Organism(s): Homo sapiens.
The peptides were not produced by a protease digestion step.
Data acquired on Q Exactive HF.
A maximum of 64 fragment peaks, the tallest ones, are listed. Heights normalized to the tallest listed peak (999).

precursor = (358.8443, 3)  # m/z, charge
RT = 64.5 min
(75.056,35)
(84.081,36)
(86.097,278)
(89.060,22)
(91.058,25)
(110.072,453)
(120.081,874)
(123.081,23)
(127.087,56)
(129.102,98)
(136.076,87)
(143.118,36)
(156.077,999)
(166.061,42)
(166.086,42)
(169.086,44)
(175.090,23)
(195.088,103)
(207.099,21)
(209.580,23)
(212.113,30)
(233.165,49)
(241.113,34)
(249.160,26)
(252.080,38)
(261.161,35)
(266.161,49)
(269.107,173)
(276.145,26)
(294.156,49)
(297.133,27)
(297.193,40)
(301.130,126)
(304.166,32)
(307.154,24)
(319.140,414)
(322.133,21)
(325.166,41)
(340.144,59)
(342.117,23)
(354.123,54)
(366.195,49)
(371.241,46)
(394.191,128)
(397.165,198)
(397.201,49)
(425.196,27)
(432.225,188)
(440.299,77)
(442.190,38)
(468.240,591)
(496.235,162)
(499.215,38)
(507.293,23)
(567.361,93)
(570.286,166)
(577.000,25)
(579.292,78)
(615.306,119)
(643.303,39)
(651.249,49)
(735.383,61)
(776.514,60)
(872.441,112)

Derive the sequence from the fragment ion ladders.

The precursor m/z of 358.8443 at charge 3+ translates to a neutral mass of 1073.511 Da.

From a start of water plus a proton (19.018), the y ions read from the C-terminal end:
y1 156.077: +137.059 = H
y2 319.140: +163.063 = Y
y3 432.225: +113.085 = L/I
y4 579.292: +147.067 = F
y(n) 735.383: +156.091 = possibly R, or G + V
y(n) 872.441: +137.058 = H
Remainder from the last y ion to MH+: 202.08 = possibly A + M, or C + V, or D + S, or T + T

The b-ion series, read from the N-terminus, with a start of 1.007 (one proton):
b(n) 340.144: +339.137 = a gap, left open
b(n) 397.165: +57.021 = G
b(n) 496.235: +99.070 = V
b(n) 643.303: +147.068 = F
MH+ less water exceeds the last b ion by 413.20, corresponding to a gap, left open

What the steps support is <gap 202.08>HGVFLYH; they leave the rest open. Leu and Ile weigh the same, so both are written L.

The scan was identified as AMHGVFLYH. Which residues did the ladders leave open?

- AM: calculated 202.078, observed 202.08
Calculated mass 1073.512 Da; observed 1073.511 Da.

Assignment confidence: secure
Ion assignments: 86.097 immonium L/I, 110.072 immonium H, 120.081 immonium F, 136.076 immonium Y, 156.077 y1, 175.090 a2, 195.088 int HG, 233.165 int FL-CO, 241.113 int MH-CO, 261.161 int FL, 269.107 int MH, 294.156 int HGV, 301.130 y2-H2O, 304.166 int GVF, 319.140 y2, 322.133 b3-H2O, 340.144 b3, 397.165 b4, 425.196 int MHGV, 432.225 y3, 468.240 a5, 496.235 b5, 579.292 y4, 615.306 a6, 643.303 b6, 735.383 y6, 872.441 y7